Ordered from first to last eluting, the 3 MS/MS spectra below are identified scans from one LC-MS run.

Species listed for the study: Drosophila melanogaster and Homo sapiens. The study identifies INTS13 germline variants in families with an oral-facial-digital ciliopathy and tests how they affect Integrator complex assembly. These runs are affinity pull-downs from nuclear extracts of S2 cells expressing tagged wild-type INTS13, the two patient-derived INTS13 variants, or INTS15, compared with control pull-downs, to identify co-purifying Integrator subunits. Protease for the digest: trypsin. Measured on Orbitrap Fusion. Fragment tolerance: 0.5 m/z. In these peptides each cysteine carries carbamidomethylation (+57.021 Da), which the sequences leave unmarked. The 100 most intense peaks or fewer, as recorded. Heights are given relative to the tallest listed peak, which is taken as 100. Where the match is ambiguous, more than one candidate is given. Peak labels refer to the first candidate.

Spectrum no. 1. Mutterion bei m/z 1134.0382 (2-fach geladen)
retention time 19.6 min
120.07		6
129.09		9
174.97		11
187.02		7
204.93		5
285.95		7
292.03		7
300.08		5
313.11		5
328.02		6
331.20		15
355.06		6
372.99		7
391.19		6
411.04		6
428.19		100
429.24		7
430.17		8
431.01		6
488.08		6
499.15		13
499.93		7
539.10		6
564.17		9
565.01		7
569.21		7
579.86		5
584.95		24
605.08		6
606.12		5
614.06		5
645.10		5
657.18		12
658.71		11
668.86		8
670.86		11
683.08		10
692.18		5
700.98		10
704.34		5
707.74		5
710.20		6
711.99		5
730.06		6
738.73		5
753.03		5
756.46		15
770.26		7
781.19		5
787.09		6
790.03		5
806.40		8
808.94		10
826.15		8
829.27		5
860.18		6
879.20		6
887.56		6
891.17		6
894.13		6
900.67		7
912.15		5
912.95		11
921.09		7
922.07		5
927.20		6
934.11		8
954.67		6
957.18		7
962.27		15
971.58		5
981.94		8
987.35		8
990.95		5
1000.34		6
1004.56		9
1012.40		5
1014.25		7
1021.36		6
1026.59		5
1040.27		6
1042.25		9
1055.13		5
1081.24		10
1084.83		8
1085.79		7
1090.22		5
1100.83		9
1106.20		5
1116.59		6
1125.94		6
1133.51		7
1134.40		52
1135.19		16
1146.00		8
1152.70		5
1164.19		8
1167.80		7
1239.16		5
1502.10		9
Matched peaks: 331.20 y3 +PSK | 428.19 y4 +P | 499.15 y5 +A | 657.18 y7 +SA | 756.46 y8 +V | 1042.25 y11 +SQA | 658.71 y14++ +GTD | 204.93 b2 +GF | 292.03 b3 +S | 391.19 b4 +V | 129.09 y1-H2O | 313.11 y3-H2O | 411.04 y4-NH3 | 187.02 b2-H2O | 372.99 b4-H2O | 704.34 b7-H2O | 120.07 imm. F | 429.24 y4 iso1
Match: GFSVETTTEGTDSQAVSAAPPSK
Certainty: almost certain, 99%
Runners-up: nothing close
Theoretical neutral mass: 2266.0601 Da | Measured neutral mass: 2266.062 Da

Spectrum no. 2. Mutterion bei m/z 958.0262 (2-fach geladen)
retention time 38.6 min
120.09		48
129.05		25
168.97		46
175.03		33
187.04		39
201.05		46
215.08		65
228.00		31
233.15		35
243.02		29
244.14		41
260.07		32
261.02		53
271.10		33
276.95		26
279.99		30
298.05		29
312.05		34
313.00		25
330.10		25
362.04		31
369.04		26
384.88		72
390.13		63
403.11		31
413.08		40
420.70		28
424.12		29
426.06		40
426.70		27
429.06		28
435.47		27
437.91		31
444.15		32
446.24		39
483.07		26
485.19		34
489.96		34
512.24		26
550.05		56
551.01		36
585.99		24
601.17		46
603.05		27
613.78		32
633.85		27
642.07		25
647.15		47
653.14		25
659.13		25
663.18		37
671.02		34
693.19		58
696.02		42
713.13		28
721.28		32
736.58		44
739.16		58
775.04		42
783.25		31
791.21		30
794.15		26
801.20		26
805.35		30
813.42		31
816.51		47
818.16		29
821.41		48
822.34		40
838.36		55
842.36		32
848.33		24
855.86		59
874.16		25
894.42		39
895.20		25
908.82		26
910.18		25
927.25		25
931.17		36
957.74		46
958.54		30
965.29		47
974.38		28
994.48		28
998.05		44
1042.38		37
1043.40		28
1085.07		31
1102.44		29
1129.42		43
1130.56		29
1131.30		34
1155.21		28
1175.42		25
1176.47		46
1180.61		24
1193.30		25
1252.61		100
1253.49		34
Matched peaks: 175.03 y1 +R | 1042.38 y9 | 1252.61 y11 +PL | 243.02 b2 +EI | 550.05 b4 +CF | 663.18 b5 +L | 271.10 y2-H2O | 215.08 a2 | 403.11 y3 or b3 | 120.09 imm. F | 1043.40 y9 iso1 | 1253.49 y11 iso1
Match: EICFLPLQVLLVSNNR
Certainty: highly likely, 90%
Runners-up: nothing close
Theoretical neutral mass: 1914.0397 Da | Protein: Leucine-rich repeat and calponin homology domain-containing protein (Lrch, Q960C5) | Protein's organism: Drosophila melanogaster | Measured neutral mass: 1914.038 Da

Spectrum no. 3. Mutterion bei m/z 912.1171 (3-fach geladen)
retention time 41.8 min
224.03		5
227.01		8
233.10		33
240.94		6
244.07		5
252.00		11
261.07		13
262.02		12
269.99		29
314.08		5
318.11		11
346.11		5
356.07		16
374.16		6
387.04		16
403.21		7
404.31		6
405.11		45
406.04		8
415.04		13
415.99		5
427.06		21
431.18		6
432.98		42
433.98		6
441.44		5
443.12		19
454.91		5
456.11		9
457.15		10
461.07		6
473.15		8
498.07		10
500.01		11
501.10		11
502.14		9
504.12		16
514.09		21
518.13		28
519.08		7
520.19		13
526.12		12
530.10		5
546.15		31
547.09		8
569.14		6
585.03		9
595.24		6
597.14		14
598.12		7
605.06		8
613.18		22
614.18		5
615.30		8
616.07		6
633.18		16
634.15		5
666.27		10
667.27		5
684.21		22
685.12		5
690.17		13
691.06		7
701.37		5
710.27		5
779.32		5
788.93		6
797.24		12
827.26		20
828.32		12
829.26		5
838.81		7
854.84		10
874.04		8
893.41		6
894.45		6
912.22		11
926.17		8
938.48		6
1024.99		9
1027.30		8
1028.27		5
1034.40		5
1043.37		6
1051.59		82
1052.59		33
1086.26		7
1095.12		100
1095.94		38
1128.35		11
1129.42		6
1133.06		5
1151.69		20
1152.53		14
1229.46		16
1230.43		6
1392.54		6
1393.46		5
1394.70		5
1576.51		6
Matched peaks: 262.02 y2 +SR | 504.12 y4 +LE | 690.17 y5 +W | 827.26 y6 +H | 1027.30 y8 +TV | 514.09 y8++ | 1128.35 y9 +T | 1392.54 y11 +YT | 788.93 y13++ +AI | 526.12 y13+++ | 938.48 y16++ +EAV | 1051.59 y18++ +PE | 1095.12 y19++ +S | 1151.69 y20++ +I | 269.99 b3 +DGP | 432.98 b4 +Y | 546.15 b5 +I | 633.18 b6 +S | 244.07 y2-H2O | 252.00 b3-H2O | 415.04 b4-H2O | 518.13 a5 | 854.84 b16++ or y22+++ | 1229.46 y10 or b12 | 415.99 b4-H2O iso1 | 433.98 b4 iso1 | 547.09 b5 iso1 | 634.15 b6 iso1 | 691.06 y5 iso1 | 828.32 y6 iso1 | 1028.27 y8 iso1 | 1129.42 y9 iso1 | 1393.46 y11 iso1
Match: DGPYISPEEAVAIYTTTVHWLESR
Certainty: almost certain, 99%
Runners-up: nothing close
Theoretical neutral mass: 2733.3286 Da | Protein: Pre-mRNA-processing-splicing factor 8 (Prp8, A1Z8U0) | Protein's organism: Drosophila melanogaster | Measured neutral mass: 2733.329 Da